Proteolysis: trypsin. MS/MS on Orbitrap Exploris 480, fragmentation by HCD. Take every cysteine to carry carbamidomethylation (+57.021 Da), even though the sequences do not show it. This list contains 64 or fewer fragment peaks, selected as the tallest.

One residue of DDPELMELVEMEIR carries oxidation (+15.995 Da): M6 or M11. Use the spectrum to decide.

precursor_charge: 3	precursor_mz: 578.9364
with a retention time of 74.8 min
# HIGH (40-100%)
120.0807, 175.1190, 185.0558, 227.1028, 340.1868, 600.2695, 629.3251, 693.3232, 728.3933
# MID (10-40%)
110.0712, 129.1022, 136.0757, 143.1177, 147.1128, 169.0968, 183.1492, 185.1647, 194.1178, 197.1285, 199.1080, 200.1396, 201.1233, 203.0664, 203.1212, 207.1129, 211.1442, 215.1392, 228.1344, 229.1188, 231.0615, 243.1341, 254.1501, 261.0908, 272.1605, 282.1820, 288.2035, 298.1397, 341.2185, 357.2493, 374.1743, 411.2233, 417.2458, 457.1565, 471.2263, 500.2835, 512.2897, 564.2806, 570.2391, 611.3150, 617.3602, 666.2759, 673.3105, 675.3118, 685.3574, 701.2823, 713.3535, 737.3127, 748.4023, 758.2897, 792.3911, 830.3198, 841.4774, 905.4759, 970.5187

Ion evidence (y4 at 564.2806, y5 at 693.3232 and y6 at 792.3911) fits M11, not M6. The modification is assigned to M11: DDPELMELVEM(+15.99)EIR.

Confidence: 99%
Annotated peaks: 175.12 (y1), 288.20 (y2), 417.25 (y3), 564.28 (y4), 693.32 (y5), 792.39 (y6), 905.48 (y7), 231.06 (b2), 457.16 (b4), 570.24 (b5), 701.28 (b6), 830.32 (b7), 500.28 (y4-CH4SO), 629.33 (y5-CH4SO), 675.31 (y5-H2O), 728.39 (y6-CH4SO), 841.48 (y7-CH4SO), 970.52 (y8-CH4SO), 203.07 (a2), 340.19 (int. PEL), 374.17 (int. ELM), 471.23 (int. PELM), 600.27 (int. PELME), 713.35 (int. PELMEL)